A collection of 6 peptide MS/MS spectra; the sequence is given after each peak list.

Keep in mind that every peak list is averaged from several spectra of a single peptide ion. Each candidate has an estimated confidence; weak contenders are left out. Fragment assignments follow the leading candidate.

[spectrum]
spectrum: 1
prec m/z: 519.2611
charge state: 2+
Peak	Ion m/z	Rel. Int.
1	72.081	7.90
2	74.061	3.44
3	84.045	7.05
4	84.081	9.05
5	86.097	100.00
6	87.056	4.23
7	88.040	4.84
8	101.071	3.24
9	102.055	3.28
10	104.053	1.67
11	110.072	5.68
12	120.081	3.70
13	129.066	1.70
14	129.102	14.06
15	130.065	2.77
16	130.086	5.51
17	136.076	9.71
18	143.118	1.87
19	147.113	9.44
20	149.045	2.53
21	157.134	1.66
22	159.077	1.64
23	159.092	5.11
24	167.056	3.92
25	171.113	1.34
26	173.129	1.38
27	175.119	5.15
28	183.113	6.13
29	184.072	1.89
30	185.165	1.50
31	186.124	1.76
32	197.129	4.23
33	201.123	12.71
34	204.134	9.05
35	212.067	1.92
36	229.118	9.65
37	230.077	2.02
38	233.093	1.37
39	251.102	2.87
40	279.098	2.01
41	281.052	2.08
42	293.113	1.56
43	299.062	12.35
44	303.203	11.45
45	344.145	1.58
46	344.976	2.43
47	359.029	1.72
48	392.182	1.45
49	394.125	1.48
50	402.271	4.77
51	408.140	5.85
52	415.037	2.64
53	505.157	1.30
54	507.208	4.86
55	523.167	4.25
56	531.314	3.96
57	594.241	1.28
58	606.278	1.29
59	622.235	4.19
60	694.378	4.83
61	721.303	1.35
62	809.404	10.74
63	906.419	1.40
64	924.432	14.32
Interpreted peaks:
- y1 +K, 147.113
- y2 +G, 204.134
- y3 +V, 303.203
- y4 +V, 402.271
- y5 +E, 531.314
- y6 +Y, 694.378
- y7 +N[Deamidated], 809.404
- y8 +D, 924.432
- b2 +ID, 229.118
- b3 +N[Deamidated], 344.145
- b4 +Y, 507.208
- y1-H2O, 129.102
- y1-NH3, 130.086
- y2-H2O, 186.124
- y8-H2O, 906.419
- a2, 201.123
- int(N[Deamidated]Y-CO), 251.102
- int(N[Deamidated]Y), 279.098
- int(YE), 293.113
- int(YEV), 392.182
- int(DN[Deamidated]Y), 394.125
- int(N[Deamidated]YE), 408.140
- int(DN[Deamidated]YE), 523.167
- imm(V), 72.081
- imm(E-H2O), 84.045
- imm(K-NH3), 84.081
- imm(L/I), 86.097
- imm(D), 88.040
- imm(E), 102.055
- imm(Y), 136.076
Assignment: IDN[Deamidated]YEVVGK
Confidence: 99%
Modified residues: deamidation on N3

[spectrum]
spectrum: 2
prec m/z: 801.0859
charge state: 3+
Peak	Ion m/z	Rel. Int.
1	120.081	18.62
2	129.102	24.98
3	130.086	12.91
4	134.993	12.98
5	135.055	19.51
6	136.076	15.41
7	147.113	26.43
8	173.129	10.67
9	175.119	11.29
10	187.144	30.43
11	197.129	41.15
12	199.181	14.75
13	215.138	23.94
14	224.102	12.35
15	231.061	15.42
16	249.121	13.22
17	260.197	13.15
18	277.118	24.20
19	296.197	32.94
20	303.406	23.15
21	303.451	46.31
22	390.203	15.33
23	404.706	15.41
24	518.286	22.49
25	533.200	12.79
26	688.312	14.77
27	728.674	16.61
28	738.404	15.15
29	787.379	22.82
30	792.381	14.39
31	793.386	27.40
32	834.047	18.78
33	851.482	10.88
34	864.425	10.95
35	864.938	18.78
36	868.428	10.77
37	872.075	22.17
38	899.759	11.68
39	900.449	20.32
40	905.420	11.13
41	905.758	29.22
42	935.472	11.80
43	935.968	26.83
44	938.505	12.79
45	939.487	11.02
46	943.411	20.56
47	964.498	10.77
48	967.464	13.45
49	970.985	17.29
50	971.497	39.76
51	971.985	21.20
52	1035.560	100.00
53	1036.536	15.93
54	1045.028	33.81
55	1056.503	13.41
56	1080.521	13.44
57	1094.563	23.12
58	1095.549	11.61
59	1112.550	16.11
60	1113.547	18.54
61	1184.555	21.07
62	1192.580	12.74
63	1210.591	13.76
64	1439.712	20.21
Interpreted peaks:
- y1 +K, 147.113
- y6, 738.404
- y7 +I, 851.482
- y9 +QD, 1094.563
- y15^2, 864.425
- y17^2 +AA, 935.472
- y18^2 +A, 970.985
- b2 +IT, 215.138
- y1-H2O, 129.102
- y1-NH3, 130.086
- b2-H2O, 197.129
- b3-H2O, 296.197
- a2, 187.144
- imm(F), 120.081
- imm(Y), 136.076
- y15^2+i, 864.938
- y18^2+i, 971.497
- y18^2+2i, 971.985
- y9+i, 1095.549
Assignment: ITVFAAASLTNAM[Oxidation]QDIATQYKK
Confidence: 90%
Modified residues: oxidation on M13

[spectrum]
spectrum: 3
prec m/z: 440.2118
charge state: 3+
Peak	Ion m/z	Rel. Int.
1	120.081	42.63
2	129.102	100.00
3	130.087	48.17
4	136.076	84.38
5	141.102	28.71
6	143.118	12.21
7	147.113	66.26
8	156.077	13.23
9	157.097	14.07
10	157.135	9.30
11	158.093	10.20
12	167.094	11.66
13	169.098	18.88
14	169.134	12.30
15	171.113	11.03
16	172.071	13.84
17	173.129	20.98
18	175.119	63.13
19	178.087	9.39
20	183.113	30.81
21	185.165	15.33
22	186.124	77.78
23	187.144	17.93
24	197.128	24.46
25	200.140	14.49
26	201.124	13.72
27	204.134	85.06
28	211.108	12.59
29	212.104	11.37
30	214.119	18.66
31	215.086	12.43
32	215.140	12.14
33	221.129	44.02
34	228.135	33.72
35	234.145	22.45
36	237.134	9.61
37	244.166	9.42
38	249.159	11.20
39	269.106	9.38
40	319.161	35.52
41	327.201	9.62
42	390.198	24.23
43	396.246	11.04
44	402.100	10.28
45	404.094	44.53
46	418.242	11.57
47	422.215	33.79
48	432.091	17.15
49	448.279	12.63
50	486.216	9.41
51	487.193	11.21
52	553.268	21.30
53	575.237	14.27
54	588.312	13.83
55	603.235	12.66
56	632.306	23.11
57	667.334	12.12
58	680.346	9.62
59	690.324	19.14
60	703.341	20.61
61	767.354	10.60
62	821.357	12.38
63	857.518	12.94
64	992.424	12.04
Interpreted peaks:
- y1 +K, 147.113
- y2 +G, 204.134
- y3 +N[Deamidated], 319.161
- y4 +A, 390.198
- y5 +Y, 553.268
- y6 +H, 690.324
- y7 +M, 821.357
- y9 +GN, 992.424
- b2 +IN, 228.135
- b3 +V, 327.201
- y1-H2O, 129.102
- y1-NH3, 130.087
- y2-H2O, 186.124
- b2-NH3, 211.108
- a2, 200.140
- int(HYAN[Deamidated]), 487.193
- imm(Y), 136.076
Assignment: INVGNMHYAN[Deamidated]GK
Confidence: 99%
Modified residues: deamidation on N10

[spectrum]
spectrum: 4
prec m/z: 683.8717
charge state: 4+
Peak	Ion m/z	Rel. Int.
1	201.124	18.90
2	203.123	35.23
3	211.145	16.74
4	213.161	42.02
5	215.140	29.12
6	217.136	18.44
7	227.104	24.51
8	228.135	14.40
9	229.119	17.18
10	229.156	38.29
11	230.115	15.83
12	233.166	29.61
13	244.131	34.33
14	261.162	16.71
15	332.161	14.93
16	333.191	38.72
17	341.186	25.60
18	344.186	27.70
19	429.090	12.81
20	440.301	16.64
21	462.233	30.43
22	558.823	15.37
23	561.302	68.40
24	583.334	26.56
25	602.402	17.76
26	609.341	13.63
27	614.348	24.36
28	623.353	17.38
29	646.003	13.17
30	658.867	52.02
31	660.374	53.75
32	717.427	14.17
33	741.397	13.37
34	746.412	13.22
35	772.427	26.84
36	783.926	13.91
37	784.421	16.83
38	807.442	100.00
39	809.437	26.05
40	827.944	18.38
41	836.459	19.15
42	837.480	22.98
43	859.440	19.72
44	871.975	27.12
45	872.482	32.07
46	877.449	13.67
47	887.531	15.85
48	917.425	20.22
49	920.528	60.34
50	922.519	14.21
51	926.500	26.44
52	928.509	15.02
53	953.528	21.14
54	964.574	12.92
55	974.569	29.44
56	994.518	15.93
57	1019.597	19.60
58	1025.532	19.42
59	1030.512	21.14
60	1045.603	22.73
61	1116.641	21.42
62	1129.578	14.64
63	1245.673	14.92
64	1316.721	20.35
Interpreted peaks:
- y5, 602.402
- y6 +D, 717.427
- y8 +GI, 887.531
- y9 +S, 974.569
- y10 +A, 1045.603
- y11 +A, 1116.641
- y11^2, 558.823
- y12 +E, 1245.673
- y12^2, 623.353
- y13 +A, 1316.721
- y13^2, 658.867
- y15^2 +NI, 772.427
- y16^2 +Q, 836.459
- y17^2 +A, 871.975
- y18^2 +L, 928.509
- b2 +IV, 213.161
- b7, 746.412
- b8 +M, 877.449
- y12-H2O^2, 614.348
- y16-NH3^2, 827.944
- b8-H2O, 859.440
- int(AAS), 230.115
- int(PAY), 332.161
- y17^2+i, 872.482
Assignment: IVTTPAYMLAQNIAEAASGIDKLVSR
Confidence: 99%
Modified residues: none

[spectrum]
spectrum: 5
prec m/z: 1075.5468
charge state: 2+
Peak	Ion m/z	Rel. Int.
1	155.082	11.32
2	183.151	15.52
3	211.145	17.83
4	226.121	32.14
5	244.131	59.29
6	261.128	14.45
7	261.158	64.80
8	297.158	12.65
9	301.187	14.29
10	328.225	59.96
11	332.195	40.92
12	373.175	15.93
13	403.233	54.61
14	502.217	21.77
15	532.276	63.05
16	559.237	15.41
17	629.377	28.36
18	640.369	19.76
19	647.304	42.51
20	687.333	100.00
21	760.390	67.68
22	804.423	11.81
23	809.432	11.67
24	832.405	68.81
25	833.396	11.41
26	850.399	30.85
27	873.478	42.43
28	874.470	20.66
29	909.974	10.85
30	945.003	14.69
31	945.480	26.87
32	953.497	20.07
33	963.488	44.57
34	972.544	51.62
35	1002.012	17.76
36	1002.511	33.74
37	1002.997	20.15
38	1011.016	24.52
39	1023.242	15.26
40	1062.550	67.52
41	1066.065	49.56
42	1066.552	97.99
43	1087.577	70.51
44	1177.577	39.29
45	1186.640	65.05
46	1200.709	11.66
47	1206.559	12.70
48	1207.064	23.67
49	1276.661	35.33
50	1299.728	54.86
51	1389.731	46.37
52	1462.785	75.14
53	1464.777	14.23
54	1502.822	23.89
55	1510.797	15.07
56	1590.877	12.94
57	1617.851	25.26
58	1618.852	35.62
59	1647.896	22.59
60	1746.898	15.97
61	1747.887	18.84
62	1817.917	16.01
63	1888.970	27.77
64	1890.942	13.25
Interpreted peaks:
- y8, 874.470
- b2 +KD, 244.131
- b3 +E, 373.175
- b4 +E, 502.217
- b5 +G, 559.237
- b6 +K, 687.333
- b7 +Y, 850.399
- b8 +L, 963.488
- b9 +V, 1062.550
- b10 +D, 1177.577
- b11 +V, 1276.661
- b12 +I, 1389.731
- b13 +L, 1502.822
- b14 +D, 1617.851
- b14^2, 809.432
- b15 +E, 1746.898
- b16 +A, 1817.917
- b17 +A, 1888.970
- b17^2, 945.003
- b18^2 +N[Deamidated], 1002.511
- y18-NH3^2, 1002.997
- b2-H2O, 226.121
- b7-H2O, 832.405
- b7-NH3, 833.396
- b8-H2O, 945.480
- parent-H2O^2, 1066.552
- b14+i, 1618.852
- b15+i, 1747.887
Assignment: KDEEGKYLVDVILDEAAN[Deamidated]K
Confidence: 99%
Modified residues: deamidation on N18

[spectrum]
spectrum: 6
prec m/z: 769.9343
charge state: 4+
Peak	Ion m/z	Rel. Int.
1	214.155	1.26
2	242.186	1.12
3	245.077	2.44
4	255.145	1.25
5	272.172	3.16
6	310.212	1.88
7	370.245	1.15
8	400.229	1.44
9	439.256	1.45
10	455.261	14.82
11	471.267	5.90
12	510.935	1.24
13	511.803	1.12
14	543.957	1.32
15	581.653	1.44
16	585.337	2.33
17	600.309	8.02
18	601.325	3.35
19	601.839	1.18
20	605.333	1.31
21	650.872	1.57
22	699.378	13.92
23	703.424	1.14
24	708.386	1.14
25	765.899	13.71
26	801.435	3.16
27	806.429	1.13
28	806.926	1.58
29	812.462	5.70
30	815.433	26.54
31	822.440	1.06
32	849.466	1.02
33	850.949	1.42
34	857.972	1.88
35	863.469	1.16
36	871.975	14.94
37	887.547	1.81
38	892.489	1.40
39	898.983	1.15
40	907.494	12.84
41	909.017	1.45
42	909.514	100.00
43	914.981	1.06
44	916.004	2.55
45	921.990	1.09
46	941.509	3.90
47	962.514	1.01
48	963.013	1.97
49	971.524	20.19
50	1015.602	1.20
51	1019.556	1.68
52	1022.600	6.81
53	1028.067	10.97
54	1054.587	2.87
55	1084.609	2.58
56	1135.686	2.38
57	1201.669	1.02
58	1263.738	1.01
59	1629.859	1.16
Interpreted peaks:
- y2 +PR, 272.172
- y3 +Q, 400.229
- y4 +A, 471.267
- y5 +E, 600.309
- y6 +V, 699.378
- y7 +L, 812.462
- y8 +P, 909.514
- y8^2, 455.261
- y9 +I, 1022.600
- y9^2, 511.803
- y10 +L, 1135.686
- y11 +Q, 1263.738
- b2 +IK, 242.186
- b3 +Q, 370.245
- b6 +PHV, 703.424
- b8 +AI, 887.547
- b9 +Q, 1015.602
- b11 +AD, 1201.669
- b12^2 +V, 650.872
- b13^2 +D, 708.386
- b14^2 +D, 765.899
- b14^3, 510.935
- b15 +V, 1629.859
- b15^2, 815.433
- b15^3, 543.957
- b16^2 +L, 871.975
- b16^3, 581.653
- b17^2 +A, 907.494
- b17^3, 605.333
- b18^2 +Q, 971.524
- b19^2 +L, 1028.067
- b20^2 +I, 1084.609
- y2-NH3, 255.145
- y8-NH3, 892.489
- b15-H2O^2, 806.429
- b15-NH3^2, 806.926
- b16-NH3^2, 863.469
- b17-NH3^2, 898.983
- b18-H2O^2, 962.514
- b18-NH3^2, 963.013
- b19-NH3^2, 1019.556
- int(PLV), 310.212
- int(PLVE), 439.256
Assignment: IKQPHVAIQADVDDVLAQLIPLVEAQPR
Confidence: 99%
Modified residues: none

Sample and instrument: The sample under study is from Escherichia coli. Fragmentation used: HCD.